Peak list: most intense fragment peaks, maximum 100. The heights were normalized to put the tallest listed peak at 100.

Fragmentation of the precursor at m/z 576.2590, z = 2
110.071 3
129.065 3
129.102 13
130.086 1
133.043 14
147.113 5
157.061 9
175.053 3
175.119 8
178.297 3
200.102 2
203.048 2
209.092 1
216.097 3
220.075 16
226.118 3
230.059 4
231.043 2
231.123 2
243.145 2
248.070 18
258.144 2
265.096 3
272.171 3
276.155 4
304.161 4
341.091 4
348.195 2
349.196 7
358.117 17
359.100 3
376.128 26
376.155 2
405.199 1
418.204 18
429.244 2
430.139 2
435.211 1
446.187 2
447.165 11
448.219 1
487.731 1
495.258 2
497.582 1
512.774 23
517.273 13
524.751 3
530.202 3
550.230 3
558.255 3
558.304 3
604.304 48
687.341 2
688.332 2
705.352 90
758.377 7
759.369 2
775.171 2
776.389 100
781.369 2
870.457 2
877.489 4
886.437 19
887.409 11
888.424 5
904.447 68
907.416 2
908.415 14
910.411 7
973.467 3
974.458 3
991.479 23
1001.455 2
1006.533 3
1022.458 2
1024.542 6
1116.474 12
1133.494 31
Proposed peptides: {"C[Carbamidomethyl]SQATSVNER": 0.99}
Mods: carbamidomethylation on C1
Chemical formula: C43H74N16O19S
Calculated monoisotopic mass: 1150.5037 Da
Mass error: -0.2 ppm
Intensity explained: 70%
Backbone bonds with an ion: 9 of 9
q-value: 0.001
Protein match: Propionyl-CoA carboxylase beta chain, mitochondrial (PCCB, P05166)
Precursor neutral mass: 1150.503 Da
Termini: one end was not made by the enzyme
Order not fixed by the main ion series: none
Labelled peaks: 133.043 (a1), 175.119 (y1), 200.102 (int. QA), 216.097 (int. SQ), 220.075 (a2), 230.059 (b2-H2O), 248.070 (b2), 304.161 (y2), 358.117 (b3-H2O), 359.100 (b3-NH3), 376.128 (b3), 418.204 (y3), 430.139 (b4-NH3), 447.165 (b4), 487.731 (y9-NH3^2), 517.273 (y4), 530.202 (b5-H2O), 604.304 (y5), 687.341 (y6-H2O), 688.332 (y6-NH3), 705.352 (y6), 758.377 (y7-H2O), 759.369 (y7-NH3), 776.389 (y7), 886.437 (y8-H2O), 904.447 (y8), 973.467 (y9-H2O), 974.458 (y9-NH3), 991.479 (y9)

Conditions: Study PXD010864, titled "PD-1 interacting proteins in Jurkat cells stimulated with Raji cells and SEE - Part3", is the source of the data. Taxonomy: Homo sapiens. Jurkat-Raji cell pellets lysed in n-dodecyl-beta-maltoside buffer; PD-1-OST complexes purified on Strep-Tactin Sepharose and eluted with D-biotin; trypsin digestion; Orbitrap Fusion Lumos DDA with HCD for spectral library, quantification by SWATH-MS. Recorded for this sample: strain: Jurkat T cells with Raji B cells; material: cell lysate; extract: Strep-Tactin affinity purification of PD-1 complexes. The digestion used trypsin. Spectra from Orbitrap Fusion Lumos. Processing: isotope clusters collapsed and converted to charge 1; other peaks left as measured.